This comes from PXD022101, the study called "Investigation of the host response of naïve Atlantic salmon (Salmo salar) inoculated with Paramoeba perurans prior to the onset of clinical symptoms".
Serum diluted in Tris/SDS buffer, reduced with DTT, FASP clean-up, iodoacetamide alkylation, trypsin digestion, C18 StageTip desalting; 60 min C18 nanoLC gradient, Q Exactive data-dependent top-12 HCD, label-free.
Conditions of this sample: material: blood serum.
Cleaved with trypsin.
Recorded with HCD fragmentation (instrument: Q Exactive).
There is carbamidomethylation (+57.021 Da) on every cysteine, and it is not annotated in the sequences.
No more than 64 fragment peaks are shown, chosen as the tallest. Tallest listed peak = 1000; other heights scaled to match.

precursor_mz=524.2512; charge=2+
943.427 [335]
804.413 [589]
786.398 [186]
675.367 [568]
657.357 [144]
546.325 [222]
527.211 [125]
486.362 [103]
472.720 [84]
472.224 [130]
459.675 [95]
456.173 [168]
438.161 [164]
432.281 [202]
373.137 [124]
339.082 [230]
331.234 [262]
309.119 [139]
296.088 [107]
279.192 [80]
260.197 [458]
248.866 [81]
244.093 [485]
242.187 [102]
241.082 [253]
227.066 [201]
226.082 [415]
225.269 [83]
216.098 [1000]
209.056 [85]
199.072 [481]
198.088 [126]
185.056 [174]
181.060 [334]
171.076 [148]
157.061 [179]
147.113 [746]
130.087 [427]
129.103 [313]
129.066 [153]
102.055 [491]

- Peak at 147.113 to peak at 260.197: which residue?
  The interval measures 113.084 and matches leucine or isoleucine (L/I), residue mass 113.084.

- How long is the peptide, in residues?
  Length: 9 residues.

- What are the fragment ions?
  y1+ 147.11; y2+ 260.20; y3+ 331.23; y4+ 432.28; y5+ 546.33; y6+ 675.37; y7+ 804.41; b2+ 244.09; b3+ 373.14; y1-H2O+ 129.10; y1-NH3+ 130.09; y2-H2O+ 242.19; y6-H2O+ 657.36; y7-H2O+ 786.40; b2-H2O+ 226.08; b2-NH3+ 227.07; a2+ 216.10; immonium E 102.06

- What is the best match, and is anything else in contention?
  NEEENTALK - high, 99%

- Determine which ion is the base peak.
  m/z 216.098, ion a2+, the first 2 residues (NE), charge 1+, minus CO.

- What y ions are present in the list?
  y1, y2, y3, y4, y5, y6 and y7.

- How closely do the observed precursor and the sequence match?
  The expected m/z is 524.2513, making the error -0.2 ppm.

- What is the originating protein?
  Mannose-binding protein C (MBL2, B5XEZ1), residues 157 to 165.